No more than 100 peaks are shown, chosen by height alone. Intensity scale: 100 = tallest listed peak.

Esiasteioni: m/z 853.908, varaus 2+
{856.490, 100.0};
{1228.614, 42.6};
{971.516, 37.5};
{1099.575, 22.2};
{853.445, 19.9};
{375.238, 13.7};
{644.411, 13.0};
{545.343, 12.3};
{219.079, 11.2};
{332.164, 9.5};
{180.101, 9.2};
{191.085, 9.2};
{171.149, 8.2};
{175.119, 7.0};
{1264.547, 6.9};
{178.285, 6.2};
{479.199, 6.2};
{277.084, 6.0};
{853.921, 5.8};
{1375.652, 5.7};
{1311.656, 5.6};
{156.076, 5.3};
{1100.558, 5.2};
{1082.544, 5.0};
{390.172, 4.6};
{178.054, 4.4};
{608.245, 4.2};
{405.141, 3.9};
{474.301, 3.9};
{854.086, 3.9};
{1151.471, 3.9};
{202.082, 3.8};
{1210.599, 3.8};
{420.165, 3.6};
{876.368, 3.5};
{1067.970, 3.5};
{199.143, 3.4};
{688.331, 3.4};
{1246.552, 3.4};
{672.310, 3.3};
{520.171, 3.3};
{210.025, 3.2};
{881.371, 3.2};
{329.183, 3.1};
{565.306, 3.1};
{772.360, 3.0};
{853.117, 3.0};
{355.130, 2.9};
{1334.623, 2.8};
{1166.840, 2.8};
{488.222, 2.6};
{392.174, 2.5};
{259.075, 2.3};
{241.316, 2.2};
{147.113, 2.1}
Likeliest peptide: SMLM(ox)EQDPDVAVTVR
How sure: near certain
Lower-ranked matches: none close
Modifications: oxidation on M4
Elemental formula: C70H119N19O26S2
Calculated monoisotopic mass: 1705.8015 Da
Bonds covered: 11 of 14
From protein: Nucleolar complex protein 3 homolog (Noc3l, Q8VI84)
Ion assignments:
| m/z | ion |
|---|---|
| 856.49 | y8 |
| 1228.61 | y11 |
| 971.52 | y9 |
| 1099.58 | y10 |
| 375.24 | y3 |
| 644.41 | y6 |
| 545.34 | y5 |
| 219.08 | b2 |
| 332.16 | b3 |
| 191.09 | a2 |
| 175.12 | y1 |
| 479.20 | b4 |
| 277.08 | internal M(ox)E |
| 1375.65 | y12 |
| 1311.66 | y12-CH4SO |
| 1082.54 | y10-NH3 |
| 390.17 | internal LM(ox)E |
| 608.25 | b5 |
| 405.14 | internal M(ox)EQ |
| 474.30 | y4 |
| 1210.60 | y11-H2O |
| 688.33 | y12(2+) |
| 520.17 | internal M(ox)EQD |
| 259.08 | internal M(ox)E-H2O |

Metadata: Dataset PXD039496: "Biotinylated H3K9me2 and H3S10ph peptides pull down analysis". Sampled organism(s): Mus musculus. Recorded for this sample: strain: EGFP-SSC cell line; material: spermatogonial stem cell lysate; time: 48 h differentiation co-culture; extract: biotin-streptavidin peptide pull-down, on-bead digest. Digested with trypsin. The instrument used was Orbitrap Fusion Lumos. The peak lists were processed by MaxQuant, which moves fragments of known charge to their 1+ m/z.